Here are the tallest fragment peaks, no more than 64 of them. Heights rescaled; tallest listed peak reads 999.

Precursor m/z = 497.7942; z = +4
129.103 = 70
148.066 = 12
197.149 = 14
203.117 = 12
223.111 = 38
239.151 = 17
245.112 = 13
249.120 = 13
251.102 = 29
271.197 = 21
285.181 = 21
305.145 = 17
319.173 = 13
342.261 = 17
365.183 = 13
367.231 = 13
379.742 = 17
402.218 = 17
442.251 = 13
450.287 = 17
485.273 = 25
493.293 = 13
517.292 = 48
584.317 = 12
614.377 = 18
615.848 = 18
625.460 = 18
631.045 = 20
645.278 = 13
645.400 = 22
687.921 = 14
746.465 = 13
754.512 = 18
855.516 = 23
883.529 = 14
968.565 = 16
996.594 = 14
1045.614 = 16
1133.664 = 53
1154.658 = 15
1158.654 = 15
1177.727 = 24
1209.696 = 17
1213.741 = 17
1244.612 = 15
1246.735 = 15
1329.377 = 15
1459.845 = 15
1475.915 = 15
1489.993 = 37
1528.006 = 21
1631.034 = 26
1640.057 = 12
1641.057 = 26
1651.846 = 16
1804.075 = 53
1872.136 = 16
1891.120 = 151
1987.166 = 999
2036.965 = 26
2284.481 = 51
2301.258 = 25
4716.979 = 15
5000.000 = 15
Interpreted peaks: 148.07 = y(1) | 517.29 = y(5) | 645.40 = y(6) | 379.74 = y(7)++ | 1641.06 = y(14) | 1804.08 = y(15) | 1891.12 = y(16) | 631.05 = y(16)+++ | 615.85 = b(10)++ | 614.38 = b(16)+++ | 855.52 = b(15)-H2O++ | 493.29 = precursor-H2O++++
Potential peptides:
- PSYLKRVKEELKAKGIE - 90%
Mods: none
Mass error: +0.5 ppm
Intensity explained: 17%
Bond coverage: 7 of 16
Protein match: E3 ubiquitin-protein ligase DTX3L (DTX3L, Q8TDB6)
Position in protein: 724-740
Organism: Homo sapiens

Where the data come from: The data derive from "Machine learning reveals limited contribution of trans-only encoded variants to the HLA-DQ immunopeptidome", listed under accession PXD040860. The material is from Homo sapiens. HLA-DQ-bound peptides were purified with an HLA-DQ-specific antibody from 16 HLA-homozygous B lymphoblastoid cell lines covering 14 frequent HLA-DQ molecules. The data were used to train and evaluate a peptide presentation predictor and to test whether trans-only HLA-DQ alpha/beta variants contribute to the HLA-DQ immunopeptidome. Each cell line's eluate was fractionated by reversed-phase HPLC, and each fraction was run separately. Conditions of this sample: run type: fraction series; strain: IHW09075; material: HLA-homozygous B lymphoblastoid cells; medium: RPMI with 15% fetal bovine serum and sodium pyruvate; extract: HLA-DQ-bound peptides (SPVL3 antibody affinity eluate); fraction: RP-HPLC fraction 22. The peptides were measured without protease digestion. The data come from TripleTOF 5600.